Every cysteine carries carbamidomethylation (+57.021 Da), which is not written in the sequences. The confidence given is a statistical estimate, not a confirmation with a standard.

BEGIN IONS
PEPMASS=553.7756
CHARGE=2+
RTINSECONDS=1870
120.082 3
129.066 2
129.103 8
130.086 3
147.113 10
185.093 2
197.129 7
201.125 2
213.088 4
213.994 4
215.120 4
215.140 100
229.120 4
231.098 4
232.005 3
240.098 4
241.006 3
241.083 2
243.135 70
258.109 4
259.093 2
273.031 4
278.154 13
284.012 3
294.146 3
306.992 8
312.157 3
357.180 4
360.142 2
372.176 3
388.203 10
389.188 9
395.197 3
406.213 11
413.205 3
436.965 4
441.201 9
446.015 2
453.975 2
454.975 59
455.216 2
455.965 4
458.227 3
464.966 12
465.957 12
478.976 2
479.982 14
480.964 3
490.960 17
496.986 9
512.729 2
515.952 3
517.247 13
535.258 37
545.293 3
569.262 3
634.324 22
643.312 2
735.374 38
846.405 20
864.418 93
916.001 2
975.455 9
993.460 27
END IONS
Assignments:
- 147.113: y1
- 278.154: y2
- 406.213: y3
- 535.258: y4
- 634.324: y5
- 735.374: y6
- 864.418: y7
- 993.460: y8
- 243.135: b2
- 372.176: b3
- 129.103: y1-H2O
- 130.086: y1-NH3
- 388.203: y3-H2O
- 389.188: y3-NH3
- 517.247: y4-H2O
- 846.405: y7-H2O
- 975.455: y8-H2O
- 455.216: b4-H2O
- 215.140: a2
- 201.125: int(TV)
- 213.088: int(Q(deam)T-H2O)
- 229.120: int(VE)
- 231.098: int(Q(deam)T)
- 240.098: int(EQ-H2O)
- 241.083: int(EQ(deam)-H2O)
- 258.109: int(EQ)
- 259.093: int(EQ(deam))
- 357.180: int(VEQ)
- 360.142: int(EQ(deam)T)
- 458.227: int(TVEQ)
Best candidate: LEQ(deam)TVEQMK
Posterior probability: 0.99
Modifications: deamidation on Q3
Formula: C46H79N11O18S
Precursor mass error: +3.7 ppm
From protein: Calcium-binding and coiled-coil domain-containing protein 2 (CALCOCO2, Q13137)
Species: Homo sapiens

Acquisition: Organism: Homo sapiens. The digestion used trypsin. Fragmentation method: HCD.